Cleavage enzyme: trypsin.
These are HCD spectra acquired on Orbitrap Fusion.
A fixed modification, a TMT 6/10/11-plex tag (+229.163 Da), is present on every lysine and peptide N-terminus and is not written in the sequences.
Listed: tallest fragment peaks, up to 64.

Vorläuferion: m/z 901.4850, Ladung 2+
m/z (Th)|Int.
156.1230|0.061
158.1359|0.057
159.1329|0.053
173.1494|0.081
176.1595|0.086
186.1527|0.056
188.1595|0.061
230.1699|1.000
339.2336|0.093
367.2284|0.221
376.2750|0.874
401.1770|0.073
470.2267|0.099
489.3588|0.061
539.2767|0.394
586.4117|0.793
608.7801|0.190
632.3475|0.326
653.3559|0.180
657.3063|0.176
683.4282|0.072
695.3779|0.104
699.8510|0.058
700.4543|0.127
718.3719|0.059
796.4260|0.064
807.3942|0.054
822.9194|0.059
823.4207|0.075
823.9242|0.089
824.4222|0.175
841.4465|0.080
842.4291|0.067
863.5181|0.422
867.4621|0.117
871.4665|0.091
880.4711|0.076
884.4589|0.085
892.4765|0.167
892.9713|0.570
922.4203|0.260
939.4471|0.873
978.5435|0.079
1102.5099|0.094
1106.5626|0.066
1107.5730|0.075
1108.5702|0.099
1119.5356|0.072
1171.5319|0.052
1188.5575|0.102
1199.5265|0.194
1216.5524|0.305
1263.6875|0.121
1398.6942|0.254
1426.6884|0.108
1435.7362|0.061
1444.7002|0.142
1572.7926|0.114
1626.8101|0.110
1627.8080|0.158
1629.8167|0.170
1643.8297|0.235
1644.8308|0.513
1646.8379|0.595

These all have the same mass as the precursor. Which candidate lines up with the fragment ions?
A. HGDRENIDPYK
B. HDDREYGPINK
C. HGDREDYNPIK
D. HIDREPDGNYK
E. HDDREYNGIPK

Candidate C: HGDREDYNPIK.

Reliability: 0.99
Annotated peaks:
m/z 376.2750: y1
m/z 489.3588: y2
m/z 586.4117: y3
m/z 700.4543: y4
m/z 863.5181: y5
m/z 978.5435: y6
m/z 1263.6875: y8
m/z 632.3475: y8++
m/z 1435.7362: y10
m/z 718.3719: y10++
m/z 367.2284: b1
m/z 539.2767: b3
m/z 695.3779: b4
m/z 824.4222: b5
m/z 939.4471: b6
m/z 470.2267: b6++
m/z 1102.5099: b7
m/z 1216.5524: b8
m/z 608.7801: b8++
m/z 657.3063: b9++
m/z 1426.6884: b10
m/z 683.4282: y4-NH3
m/z 807.3942: b5-NH3
m/z 922.4203: b6-NH3
m/z 1199.5265: b8-NH3
m/z 339.2336: a1
m/z 796.4260: a5
m/z 1188.5575: a8
m/z 1398.6942: a10
m/z 892.4765: prec-H2O++
m/z 892.9713: prec-NH3++
m/z 401.1770: internal DRE
m/z 230.1699: whole tag